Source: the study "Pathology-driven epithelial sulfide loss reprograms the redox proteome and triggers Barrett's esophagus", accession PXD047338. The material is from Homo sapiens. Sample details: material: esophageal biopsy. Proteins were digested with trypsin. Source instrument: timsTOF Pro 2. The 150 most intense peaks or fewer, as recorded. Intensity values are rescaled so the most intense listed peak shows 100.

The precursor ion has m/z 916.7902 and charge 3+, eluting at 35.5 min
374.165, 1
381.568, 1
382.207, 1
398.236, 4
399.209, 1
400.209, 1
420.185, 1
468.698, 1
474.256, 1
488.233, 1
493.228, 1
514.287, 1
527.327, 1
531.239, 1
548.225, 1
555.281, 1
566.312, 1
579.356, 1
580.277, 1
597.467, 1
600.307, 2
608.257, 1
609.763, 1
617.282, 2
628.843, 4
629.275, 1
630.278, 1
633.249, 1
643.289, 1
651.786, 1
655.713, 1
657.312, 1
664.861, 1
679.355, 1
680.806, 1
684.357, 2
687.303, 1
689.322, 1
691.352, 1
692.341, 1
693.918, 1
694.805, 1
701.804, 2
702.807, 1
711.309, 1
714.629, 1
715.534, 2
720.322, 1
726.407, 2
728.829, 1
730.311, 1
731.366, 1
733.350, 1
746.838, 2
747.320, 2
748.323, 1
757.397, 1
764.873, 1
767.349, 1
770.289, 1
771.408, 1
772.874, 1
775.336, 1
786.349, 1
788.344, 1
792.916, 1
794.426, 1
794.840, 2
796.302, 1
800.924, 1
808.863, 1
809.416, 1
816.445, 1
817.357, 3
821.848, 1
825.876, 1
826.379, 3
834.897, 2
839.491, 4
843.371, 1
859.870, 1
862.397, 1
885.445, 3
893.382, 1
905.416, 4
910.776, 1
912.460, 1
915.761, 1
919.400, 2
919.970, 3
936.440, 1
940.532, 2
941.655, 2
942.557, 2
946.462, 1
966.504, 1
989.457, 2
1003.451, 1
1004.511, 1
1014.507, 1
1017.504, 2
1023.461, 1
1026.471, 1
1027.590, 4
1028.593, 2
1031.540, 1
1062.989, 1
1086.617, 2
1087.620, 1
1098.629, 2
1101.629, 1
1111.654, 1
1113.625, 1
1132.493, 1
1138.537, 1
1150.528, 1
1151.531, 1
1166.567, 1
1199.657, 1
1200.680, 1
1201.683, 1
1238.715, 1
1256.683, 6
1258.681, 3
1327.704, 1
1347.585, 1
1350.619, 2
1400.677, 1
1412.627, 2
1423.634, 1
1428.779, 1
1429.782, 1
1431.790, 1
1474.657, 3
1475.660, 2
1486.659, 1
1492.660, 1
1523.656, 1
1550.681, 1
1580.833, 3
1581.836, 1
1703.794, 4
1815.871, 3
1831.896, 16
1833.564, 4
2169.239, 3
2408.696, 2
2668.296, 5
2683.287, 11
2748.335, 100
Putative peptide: NQRPSSM[Oxidation]VSETSTAGTASTLEAKPGPK
Probability correct: 0.99
Modifications: oxidation on M7 | Molecular formula: C112H190N34O44S | Theoretical neutral mass: 2747.3396 Da | Precursor error: +3.3 ppm | Intensity explained: 51% | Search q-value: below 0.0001 | From protein: Pleckstrin homology domain-containing family A member 7 (PLEKHA7, Q6IQ23) | Residues: 113-139 | Observed mass: 2747.349 Da | Order not shown by the fragments: N1-R3, P4-M7, V8-S9, E21-K23, P24-K27
Fragment matches: 398.236 y4, 399.209 b3, 400.209 b3 13C, 493.228 b9-H2O 2+, 514.287 y10 2+, 617.282 b11 2+, 628.843 y13 2+, 651.786 b12-H2O 2+, 711.309 b13 2+, 726.407 y7, 746.838 b14 2+, 775.336 b15 2+, 817.357 b7, 825.876 b16 2+, 839.491 y8, 910.776 p-H2O 3+, 940.532 y9, 966.504 y20 2+, 1003.451 b9, 1027.590 y10, 1028.593 y10 13C, 1098.629 y11, 1132.493 b10, 1166.567 y24-H2O 2+, 1199.657 y12, 1256.683 y13, 1327.704 y14, 1428.779 y15, 1429.782 y15 13C, 1474.657 b14-H2O, 1475.660 b14-H2O 13C, 1492.660 b14, 1703.794 b17-H2O, 1815.871 y19-NH3, 2748.335 p